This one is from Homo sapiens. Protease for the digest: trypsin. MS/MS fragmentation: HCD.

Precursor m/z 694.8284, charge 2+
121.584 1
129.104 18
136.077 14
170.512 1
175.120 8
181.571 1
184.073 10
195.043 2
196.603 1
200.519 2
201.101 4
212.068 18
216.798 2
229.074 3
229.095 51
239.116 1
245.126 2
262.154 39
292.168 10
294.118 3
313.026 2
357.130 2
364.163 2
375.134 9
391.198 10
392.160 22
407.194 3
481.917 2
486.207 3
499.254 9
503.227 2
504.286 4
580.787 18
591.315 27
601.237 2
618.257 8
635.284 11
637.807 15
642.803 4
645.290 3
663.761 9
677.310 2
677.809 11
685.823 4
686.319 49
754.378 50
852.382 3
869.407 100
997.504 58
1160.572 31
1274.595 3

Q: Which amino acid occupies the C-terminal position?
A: Arginine, written R.

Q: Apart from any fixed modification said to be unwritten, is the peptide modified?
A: None to report.

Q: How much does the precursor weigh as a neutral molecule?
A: A neutral mass of 1387.642 Da follows from (m/z − 1.00728) × 2.

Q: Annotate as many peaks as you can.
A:
| m/z | ion |
|---|---|
| 136.077 | immonium Y |
| 175.120 | y1 |
| 201.101 | a2 |
| 212.068 | b2-NH3 |
| 229.095 | b2 |
| 245.126 | y2-NH3 |
| 262.154 | y2 |
| 292.168 | internal YK |
| 364.163 | a3 |
| 375.134 | b3-NH3 |
| 391.198 | y3 |
| 392.160 | b3 |
| 407.194 | internal YKD |
| 499.254 | y8²⁺ |
| 503.227 | b4-NH3 |
| 504.286 | y4 |
| 580.787 | y9²⁺ |
| 591.315 | y5 |
| 618.257 | b5-NH3 |
| 635.284 | b5 |
| 637.807 | y10²⁺ |
| 685.823 | prec-H2O²⁺ |
| 686.319 | prec-NH3²⁺ |
| 754.378 | y6 |
| 852.382 | y7-NH3 |
| 869.407 | y7 |
| 997.504 | y8 |
| 1160.572 | y9 |

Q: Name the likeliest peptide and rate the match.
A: NNYKDYSLESR (secure, 99%)